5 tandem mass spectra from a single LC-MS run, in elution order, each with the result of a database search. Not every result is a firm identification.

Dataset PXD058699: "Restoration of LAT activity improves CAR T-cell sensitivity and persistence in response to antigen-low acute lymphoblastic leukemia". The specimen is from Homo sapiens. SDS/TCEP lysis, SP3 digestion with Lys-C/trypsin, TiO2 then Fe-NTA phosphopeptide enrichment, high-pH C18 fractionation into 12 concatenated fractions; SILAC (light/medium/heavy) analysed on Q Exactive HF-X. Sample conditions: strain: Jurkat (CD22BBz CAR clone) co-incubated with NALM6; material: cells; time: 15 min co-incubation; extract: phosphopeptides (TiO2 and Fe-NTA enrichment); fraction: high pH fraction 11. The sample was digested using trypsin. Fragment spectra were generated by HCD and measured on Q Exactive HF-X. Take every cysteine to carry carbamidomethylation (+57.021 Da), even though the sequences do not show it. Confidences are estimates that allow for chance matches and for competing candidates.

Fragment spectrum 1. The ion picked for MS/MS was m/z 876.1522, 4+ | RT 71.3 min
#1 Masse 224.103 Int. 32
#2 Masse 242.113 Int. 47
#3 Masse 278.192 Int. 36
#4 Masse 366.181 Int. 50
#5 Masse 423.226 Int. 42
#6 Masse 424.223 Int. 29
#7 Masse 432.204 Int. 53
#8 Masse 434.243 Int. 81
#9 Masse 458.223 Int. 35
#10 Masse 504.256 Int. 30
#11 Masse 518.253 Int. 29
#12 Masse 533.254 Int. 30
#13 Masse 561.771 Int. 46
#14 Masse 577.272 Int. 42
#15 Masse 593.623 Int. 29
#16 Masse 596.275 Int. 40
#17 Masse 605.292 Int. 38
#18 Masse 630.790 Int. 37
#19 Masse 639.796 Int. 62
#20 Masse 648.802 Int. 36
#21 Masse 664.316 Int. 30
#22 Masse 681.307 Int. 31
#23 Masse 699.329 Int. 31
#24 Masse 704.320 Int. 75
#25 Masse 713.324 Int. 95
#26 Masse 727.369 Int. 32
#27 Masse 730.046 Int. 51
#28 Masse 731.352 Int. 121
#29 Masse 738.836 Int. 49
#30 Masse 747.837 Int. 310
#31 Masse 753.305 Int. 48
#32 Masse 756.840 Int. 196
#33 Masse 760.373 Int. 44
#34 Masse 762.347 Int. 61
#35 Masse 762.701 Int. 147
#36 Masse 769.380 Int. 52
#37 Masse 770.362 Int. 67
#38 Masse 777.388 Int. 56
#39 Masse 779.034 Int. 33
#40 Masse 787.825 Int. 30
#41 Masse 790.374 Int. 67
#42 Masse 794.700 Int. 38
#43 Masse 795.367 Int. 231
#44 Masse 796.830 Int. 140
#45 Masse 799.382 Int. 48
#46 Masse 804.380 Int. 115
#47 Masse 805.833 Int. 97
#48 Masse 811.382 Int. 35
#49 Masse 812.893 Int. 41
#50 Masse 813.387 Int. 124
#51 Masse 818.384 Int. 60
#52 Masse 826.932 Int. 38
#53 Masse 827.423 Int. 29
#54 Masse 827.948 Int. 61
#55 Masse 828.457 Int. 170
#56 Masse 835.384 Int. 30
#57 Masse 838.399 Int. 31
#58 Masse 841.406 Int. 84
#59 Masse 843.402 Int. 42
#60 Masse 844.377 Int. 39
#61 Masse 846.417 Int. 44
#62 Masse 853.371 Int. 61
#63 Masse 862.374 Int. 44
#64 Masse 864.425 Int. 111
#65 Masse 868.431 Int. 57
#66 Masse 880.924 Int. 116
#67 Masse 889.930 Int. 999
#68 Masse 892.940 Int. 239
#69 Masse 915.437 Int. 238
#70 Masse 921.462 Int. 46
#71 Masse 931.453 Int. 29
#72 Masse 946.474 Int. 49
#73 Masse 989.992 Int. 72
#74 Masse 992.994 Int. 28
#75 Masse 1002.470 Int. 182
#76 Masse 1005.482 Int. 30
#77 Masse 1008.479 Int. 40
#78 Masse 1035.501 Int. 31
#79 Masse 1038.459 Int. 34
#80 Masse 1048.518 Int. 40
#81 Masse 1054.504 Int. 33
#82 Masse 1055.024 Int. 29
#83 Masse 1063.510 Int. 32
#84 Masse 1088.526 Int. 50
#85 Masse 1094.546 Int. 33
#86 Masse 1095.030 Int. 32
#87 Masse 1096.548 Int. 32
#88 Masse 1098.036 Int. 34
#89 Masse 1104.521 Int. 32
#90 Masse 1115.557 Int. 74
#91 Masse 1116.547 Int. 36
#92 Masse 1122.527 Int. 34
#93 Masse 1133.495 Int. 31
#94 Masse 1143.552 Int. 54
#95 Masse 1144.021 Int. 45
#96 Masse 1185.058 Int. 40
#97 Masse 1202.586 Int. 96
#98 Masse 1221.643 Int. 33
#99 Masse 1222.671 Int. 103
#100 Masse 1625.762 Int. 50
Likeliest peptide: SFS[+79.9663]SGLHHSLSSSESLPGSPTHSLSPSPTTPCR
Confidence in the match: 0.35
Runners-up: SFSS[+79.9663]GLHHSLSSSESLPGSPTHSLSPSPTTPCR (0.35); S[+79.9663]FSSGLHHSLSSSESLPGSPTHSLSPSPTTPCR (0.15); SFSSGLHHS[+79.9663]LSSSESLPGSPTHSLSPSPTTPCR (0.15)
Too few site-determining ions to place the modification firmly.
Source protein: Microtubule-associated serine/threonine-protein kinase 3 (MAST3, O60307)
Taxon: Homo sapiens
Precursor neutral mass: 3500.580 Da
Fragment ions (top candidate): y3 432.204, y4 533.254, y6 731.352, y6^2 366.181, y7 818.384, y8 915.437, y8^2 458.223, y9 1002.470, y10 1115.557, y11 1202.586, y14^2 769.380, y15^2 812.893, y16^2 841.406, y17^2 889.930, y17^3 593.623, y18^2 946.474, y19^2 989.992, y20^2 1054.504, y21^2 1098.036, y23^2 1185.058, y23^3 790.374, b10 1133.495, b15^2 805.833, b16^2 862.374, y14-H2O^2 760.373, y15-NH3^2 804.380, y17-H2O^2 880.924, b8-H3PO4 835.384, b10-H3PO4 1035.501, b10-H3PO4^2 518.253, b11-H3PO4 1122.527, b11-H3PO4^2 561.771, b12-H3PO4^2 605.292, b13-H3PO4^2 648.802, b14-H3PO4^2 713.324, b14-H2O^2 753.305, b15-H3PO4^2 756.840, b15-H2O^2 796.830, b16-H3PO4 1625.762, b16-H3PO4^2 813.387, b16-H2O^2 853.371, int(PGS-H2O) 224.103, int(PGS) 242.113, int(PGSPTH) 577.272

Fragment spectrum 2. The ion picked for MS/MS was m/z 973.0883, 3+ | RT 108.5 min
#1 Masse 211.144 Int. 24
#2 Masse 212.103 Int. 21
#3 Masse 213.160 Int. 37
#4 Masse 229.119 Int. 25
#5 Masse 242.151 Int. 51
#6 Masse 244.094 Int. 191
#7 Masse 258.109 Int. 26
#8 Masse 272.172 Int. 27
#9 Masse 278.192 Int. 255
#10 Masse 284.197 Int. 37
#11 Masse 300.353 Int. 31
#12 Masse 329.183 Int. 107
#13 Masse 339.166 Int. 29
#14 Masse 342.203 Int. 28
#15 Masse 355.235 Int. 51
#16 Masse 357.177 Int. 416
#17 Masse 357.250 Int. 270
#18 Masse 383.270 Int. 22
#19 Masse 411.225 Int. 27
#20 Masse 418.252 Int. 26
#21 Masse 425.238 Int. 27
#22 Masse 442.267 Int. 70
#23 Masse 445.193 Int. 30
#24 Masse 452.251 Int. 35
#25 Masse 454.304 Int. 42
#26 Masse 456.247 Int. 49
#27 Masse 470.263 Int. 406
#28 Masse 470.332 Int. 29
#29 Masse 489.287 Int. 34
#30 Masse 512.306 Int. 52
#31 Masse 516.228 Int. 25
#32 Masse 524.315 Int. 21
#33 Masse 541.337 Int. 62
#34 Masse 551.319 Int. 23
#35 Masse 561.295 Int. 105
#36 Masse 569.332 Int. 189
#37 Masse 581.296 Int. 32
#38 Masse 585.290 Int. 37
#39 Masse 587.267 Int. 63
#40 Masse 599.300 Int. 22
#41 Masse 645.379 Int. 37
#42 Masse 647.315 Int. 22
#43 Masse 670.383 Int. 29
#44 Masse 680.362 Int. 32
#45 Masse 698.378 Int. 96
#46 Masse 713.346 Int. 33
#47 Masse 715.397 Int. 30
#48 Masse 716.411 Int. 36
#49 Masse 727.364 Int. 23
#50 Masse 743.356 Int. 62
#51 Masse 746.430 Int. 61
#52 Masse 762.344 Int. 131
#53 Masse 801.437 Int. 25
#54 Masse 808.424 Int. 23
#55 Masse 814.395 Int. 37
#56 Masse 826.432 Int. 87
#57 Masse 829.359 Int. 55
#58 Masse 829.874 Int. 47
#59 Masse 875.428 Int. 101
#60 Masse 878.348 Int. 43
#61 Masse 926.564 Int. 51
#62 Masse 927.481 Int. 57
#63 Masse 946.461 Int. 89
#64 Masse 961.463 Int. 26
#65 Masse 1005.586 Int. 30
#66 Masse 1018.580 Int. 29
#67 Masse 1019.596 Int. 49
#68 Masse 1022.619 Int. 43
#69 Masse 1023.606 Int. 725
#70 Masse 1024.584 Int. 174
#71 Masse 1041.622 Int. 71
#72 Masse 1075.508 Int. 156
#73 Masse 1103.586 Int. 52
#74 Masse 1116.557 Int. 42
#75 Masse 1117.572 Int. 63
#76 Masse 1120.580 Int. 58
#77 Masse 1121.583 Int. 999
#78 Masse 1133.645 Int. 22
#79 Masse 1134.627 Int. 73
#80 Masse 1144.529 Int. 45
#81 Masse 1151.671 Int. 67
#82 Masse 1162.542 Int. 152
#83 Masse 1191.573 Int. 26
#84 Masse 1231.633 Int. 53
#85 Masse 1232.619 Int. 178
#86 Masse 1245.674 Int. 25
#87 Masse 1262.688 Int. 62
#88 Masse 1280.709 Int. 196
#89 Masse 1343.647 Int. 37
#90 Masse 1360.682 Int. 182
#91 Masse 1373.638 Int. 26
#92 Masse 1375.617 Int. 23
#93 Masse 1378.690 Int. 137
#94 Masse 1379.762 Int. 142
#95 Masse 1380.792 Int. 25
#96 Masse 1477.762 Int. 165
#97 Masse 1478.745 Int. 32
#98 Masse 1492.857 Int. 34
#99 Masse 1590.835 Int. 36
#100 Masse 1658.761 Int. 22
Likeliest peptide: RDDFLDLAESPNAS[+79.9663]DTECSDEIPLK
Confidence in the match: 0.70
Runners-up: RDDFLDLAESPNASDT[+79.9663]ECSDEIPLK (0.25)
Too few site-determining ions to place the modification firmly.
Source protein: GRAM domain-containing protein 4 (GRAMD4, Q6IC98)
Taxon: Homo sapiens
Precursor neutral mass: 2916.243 Da
Fragment ions (top candidate): y3 357.250, y4 470.332, y7 801.437, y8 961.463, b5 647.315, b6 762.344, b7 875.428, b8 946.461, b9 1075.508, b10 1162.542, b12 1373.638, y12-H3PO4 1375.617, b10-H2O 1144.529

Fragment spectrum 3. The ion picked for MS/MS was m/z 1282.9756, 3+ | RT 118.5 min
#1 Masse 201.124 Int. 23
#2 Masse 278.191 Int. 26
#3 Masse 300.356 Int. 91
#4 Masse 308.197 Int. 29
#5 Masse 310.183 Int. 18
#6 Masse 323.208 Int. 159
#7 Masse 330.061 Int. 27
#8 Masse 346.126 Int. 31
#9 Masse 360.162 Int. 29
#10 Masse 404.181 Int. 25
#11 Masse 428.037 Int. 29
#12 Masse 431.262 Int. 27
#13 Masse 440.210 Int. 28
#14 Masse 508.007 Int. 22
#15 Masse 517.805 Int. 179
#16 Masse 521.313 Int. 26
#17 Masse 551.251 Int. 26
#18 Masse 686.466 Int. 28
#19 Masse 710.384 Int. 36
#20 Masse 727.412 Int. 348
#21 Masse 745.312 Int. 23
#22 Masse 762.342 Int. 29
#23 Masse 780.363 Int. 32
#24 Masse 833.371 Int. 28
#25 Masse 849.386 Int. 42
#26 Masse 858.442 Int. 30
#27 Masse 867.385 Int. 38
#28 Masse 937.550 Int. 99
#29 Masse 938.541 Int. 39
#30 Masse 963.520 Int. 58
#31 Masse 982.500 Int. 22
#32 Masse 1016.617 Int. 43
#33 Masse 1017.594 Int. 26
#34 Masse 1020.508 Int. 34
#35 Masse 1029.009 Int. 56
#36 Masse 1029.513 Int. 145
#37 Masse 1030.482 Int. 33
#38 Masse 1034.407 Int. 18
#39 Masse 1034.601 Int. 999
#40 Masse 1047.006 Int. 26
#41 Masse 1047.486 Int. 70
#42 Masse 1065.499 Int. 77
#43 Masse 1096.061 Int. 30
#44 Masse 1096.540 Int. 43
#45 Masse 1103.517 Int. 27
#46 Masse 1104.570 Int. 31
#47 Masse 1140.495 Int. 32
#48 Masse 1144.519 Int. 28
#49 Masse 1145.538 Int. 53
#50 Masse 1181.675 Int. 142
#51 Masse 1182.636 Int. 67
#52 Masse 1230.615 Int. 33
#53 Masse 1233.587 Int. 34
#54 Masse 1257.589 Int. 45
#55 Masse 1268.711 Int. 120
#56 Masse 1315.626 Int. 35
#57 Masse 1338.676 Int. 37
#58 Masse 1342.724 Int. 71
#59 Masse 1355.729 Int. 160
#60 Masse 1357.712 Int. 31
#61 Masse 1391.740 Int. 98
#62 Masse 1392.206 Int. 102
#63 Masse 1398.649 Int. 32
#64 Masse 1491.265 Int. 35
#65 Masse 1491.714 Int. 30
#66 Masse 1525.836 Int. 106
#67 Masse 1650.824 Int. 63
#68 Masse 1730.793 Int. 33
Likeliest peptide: FTSSQTQSPTPPKPPS[+79.9663]PSFELGLSSFPPLPGAAGNLK
Confidence in the match: 0.85
Runners-up: FTSSQTQSPTPPKPPSPS[+79.9663]FELGLSSFPPLPGAAGNLK (0.05)
Too few site-determining ions to place the modification firmly.
Source protein: La-related protein 4B (LARP4B, Q92615)
Taxon: Homo sapiens
Precursor neutral mass: 3845.905 Da
Order not fixed by the main ion series: F1-Q5, T6-Q7, P9-T10, P11-K13, P14-L21, G22-L23, P28-L29, P30-A33, G34-K37
Fragment ions (top candidate): y4 431.262, y8 727.412, y10 937.550, y11 1034.601, y11^2 517.805, y12 1181.675, y13 1268.711, y14 1355.729, y16 1525.836, y24^2 1230.615, y27^2 1391.740, b5 551.251, b7 780.363, b8 867.385, b10 1065.499, y8-NH3 710.384, y27-H3PO4^2 1342.724, b7-H2O 762.342, b8-H2O 849.386, b10-H2O 1047.486, b11-H2O 1144.519, b16-H3PO4 1650.824, b16-H2O 1730.793, b26-NH3^2 1398.649, int(LS) 201.124, int(PPL) 308.197, int(PPK) 323.208, int(TSSQ) 404.181, int(PTPPK) 521.313

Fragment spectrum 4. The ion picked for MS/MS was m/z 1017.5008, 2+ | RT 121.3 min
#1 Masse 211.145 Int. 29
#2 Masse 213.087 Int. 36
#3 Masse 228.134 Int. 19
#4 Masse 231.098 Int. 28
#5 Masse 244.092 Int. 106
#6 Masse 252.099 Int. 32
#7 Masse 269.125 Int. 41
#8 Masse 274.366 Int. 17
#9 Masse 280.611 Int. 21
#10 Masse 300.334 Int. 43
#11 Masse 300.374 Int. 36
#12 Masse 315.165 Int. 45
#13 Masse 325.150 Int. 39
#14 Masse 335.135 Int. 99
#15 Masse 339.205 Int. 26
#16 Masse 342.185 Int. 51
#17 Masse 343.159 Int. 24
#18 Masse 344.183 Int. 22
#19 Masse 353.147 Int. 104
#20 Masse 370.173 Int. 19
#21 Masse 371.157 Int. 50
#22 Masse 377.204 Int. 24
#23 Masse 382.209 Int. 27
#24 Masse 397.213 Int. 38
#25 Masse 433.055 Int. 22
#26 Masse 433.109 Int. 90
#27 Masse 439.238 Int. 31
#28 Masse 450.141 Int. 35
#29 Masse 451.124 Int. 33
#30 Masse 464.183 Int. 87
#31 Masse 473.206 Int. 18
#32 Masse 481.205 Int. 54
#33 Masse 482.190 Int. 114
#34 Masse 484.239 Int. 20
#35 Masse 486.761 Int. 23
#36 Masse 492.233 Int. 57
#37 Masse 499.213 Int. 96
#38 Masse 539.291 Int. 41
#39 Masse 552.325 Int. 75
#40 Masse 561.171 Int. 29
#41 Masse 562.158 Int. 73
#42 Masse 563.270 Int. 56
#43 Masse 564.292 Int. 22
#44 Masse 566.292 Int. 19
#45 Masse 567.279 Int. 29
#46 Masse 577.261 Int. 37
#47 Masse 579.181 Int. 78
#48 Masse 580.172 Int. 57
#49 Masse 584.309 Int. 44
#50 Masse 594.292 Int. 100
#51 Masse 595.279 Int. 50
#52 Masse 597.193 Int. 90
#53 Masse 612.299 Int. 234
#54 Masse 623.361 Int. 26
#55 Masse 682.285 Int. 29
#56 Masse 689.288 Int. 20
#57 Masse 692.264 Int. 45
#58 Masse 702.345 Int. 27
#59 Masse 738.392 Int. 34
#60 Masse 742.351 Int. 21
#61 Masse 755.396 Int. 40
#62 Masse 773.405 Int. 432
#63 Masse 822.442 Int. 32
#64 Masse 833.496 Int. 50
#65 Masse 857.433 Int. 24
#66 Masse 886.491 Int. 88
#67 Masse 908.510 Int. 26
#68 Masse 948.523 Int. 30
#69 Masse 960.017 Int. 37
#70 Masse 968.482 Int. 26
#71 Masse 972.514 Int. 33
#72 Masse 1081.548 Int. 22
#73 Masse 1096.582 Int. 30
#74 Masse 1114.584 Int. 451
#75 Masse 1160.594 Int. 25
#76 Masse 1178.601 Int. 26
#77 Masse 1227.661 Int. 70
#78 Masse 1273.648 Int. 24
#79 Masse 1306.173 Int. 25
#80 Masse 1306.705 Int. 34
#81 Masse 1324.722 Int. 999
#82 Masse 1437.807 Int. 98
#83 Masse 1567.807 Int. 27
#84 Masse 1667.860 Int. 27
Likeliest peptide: QS[+79.9663]ATEIPLPMLPLADTEK
Confidence in the match: 0.85
Runners-up: QSAT[+79.9663]EIPLPMLPLADTEK (0.10)
Too few site-determining ions to place the modification firmly.
Source protein: Septin-1 (SEPTIN1, Q8WYJ6)
Taxon: Homo sapiens
Precursor neutral mass: 2032.987 Da
Order not fixed by the main ion series: Q1-E5, P9-M10, P12-L13, T16-K18
Fragment ions (top candidate): y3 377.204, y4 492.233, y5 563.270, y7 773.405, y8 886.491, y10 1114.584, y11 1227.661, y12 1324.722, y13 1437.807, b5 597.193, y7-H2O 755.396, y10-H2O 1096.582, y12-H2O 1306.705, b3-H3PO4 269.125, b4-H3PO4 370.173, b4-H2O 450.141, b4-NH3 451.124, b5-H3PO4 499.213, b5-H2O 579.181, b5-NH3 580.172, b6-H3PO4 612.299, b6-H2O 692.264, b8-H3PO4 822.442, int(IP) 211.145, int(TE-H2O) 213.087, int(TE) 231.098, int(LPM) 342.185, int(TEI) 344.183, int(PLPM) 439.238, int(PLPML) 552.325, int(PMLPLA) 623.361

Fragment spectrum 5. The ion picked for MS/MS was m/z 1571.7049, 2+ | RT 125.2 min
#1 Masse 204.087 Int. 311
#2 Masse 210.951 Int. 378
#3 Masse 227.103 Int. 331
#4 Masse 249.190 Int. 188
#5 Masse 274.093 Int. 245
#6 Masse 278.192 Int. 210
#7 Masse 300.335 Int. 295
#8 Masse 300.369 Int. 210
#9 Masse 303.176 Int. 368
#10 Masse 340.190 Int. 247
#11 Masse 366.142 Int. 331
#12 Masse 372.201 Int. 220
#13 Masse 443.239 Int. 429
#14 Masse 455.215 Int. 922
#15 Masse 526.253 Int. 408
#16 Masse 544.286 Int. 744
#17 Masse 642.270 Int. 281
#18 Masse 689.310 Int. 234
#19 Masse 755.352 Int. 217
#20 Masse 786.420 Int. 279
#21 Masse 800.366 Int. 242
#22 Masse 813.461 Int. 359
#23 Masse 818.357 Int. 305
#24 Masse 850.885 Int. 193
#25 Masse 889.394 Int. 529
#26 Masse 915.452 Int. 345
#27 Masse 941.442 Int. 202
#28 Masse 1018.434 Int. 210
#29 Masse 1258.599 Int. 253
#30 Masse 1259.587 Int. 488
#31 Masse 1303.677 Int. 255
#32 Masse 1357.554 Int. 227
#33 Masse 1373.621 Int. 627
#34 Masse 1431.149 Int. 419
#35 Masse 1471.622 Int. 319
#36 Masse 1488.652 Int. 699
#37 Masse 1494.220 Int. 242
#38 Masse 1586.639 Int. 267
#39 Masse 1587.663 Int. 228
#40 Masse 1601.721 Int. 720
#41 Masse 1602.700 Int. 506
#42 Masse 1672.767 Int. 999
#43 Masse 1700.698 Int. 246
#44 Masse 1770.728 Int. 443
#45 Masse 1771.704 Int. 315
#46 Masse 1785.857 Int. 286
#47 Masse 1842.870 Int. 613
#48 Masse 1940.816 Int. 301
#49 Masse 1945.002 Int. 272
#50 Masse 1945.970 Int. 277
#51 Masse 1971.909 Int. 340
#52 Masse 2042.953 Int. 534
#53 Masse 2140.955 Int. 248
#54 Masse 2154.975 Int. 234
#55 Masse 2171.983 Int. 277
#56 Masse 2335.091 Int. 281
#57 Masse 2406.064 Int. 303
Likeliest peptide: AIPELDAYEAEGLALDDEDVEELTAS[+79.9663]QR
Confidence in the match: 0.99
Runners-up: none found
Source protein: DNA replication licensing factor MCM2 (MCM2, P49736)
Taxon: Homo sapiens
Precursor neutral mass: 3141.395 Da
Order not fixed by the main ion series: A1-P3, E4-E9, A10-E11, A14-L15, D17-E22, T24-S26, Q27-R28
Fragment ions: y2 303.176, y5 642.270, y6 755.352, y12 1471.622, y13 1586.639, y15 1770.728, y17 1940.816, y19 2140.955, y25^2 1431.149, b12 1259.587, y3-H3PO4 372.201, y4-H3PO4 443.239, y5-H3PO4 544.286, y7-H3PO4 786.420, y8-H3PO4 915.452, y11-H3PO4 1258.599, y12-H3PO4 1373.621, y13-H3PO4 1488.652, y14-H3PO4 1601.721, y15-H3PO4 1672.767, y16-H3PO4 1785.857, y17-H3PO4 1842.870, y18-H3PO4 1971.909, y19-H3PO4 2042.953, y20-H3PO4 2171.983, y21-H3PO4 2335.091, y22-H3PO4 2406.064, int(PE) 227.103, int(IPE) 340.190, int(PELD) 455.215, int(PELDA) 526.253